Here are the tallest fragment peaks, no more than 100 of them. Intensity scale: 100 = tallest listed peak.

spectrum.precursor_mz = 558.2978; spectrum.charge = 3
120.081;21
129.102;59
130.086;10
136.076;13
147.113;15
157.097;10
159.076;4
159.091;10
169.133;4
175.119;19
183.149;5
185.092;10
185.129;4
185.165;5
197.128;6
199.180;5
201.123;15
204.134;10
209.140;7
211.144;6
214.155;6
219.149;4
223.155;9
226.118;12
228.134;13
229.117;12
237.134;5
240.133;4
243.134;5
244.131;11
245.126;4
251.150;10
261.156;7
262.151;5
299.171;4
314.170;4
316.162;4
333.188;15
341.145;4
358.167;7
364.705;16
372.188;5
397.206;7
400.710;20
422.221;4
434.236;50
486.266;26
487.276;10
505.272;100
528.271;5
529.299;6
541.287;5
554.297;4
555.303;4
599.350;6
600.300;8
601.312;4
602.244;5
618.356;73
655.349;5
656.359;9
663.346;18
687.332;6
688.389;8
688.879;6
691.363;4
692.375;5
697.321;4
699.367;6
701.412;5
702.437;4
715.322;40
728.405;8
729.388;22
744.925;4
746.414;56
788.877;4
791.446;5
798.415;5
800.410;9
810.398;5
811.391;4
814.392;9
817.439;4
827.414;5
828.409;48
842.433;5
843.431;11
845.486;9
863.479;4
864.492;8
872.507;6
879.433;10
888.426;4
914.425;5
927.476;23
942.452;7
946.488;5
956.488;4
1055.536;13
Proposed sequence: IDDKQDIVQIATASR (prob. 99%)
PTMs: none | Mass error: -4.5 ppm | Matched intensity: 53% | Bond coverage: 11 of 14 | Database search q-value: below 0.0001 | Order taken from the database: I1-D2, D3-Q5
Interpreted peaks: {"AS internal": 159.076, "y1": 175.119, "IA internal": 185.129, "a2": 201.123, "VQ internal": 228.134, "b2": 229.117, "y5-H2O^2": 244.131, "y2-NH3": 245.126, "y2": 262.151, "y3-NH3": 316.162, "y3": 333.188, "b6^2": 358.167, "y7-H2O^2": 364.705, "DKQ internal": 372.188, "y4": 434.236, "y5": 505.272, "b9^2": 528.271, "b5": 600.300, "y6": 618.356, "a6": 687.332, "b6-H2O": 697.321, "b6": 715.322, "y7-H2O": 728.405, "y7-NH3": 729.388, "y7": 746.414, "a7": 800.410, "b7-H2O": 810.398, "b7": 828.409, "y8": 845.486, "b8": 927.476, "b9": 1055.536}
Likely co-fragmented peptide: SPLKDYLEKLPQNK, 3+, precursor 558.31. Ions: y1 147.113, b2 185.092, y2 261.156, y4 486.266, y5 599.350, b7 817.439, b8 946.488

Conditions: The sample was taken from Maribacter sp. MAR_2009_72. Cells pelleted, bead-beating lysis, short SDS-PAGE run, in-gel trypsin digestion, C18 desalting; EASY-nLC 1200 with self-packed C18 column, 85 min gradient, Q Exactive HF data-dependent top 15 acquisition, label-free quantification. The sample: strain: MAR_2009_72 (DSM 29384); material: cells; medium: HaHa_100V with 0.3 g/L casamino acids; treatment: galactose; dose: 2 g/L; time: harvest at OD600 0.25. The digestion used trypsin. Run on Q Exactive HF, fragmented with HCD.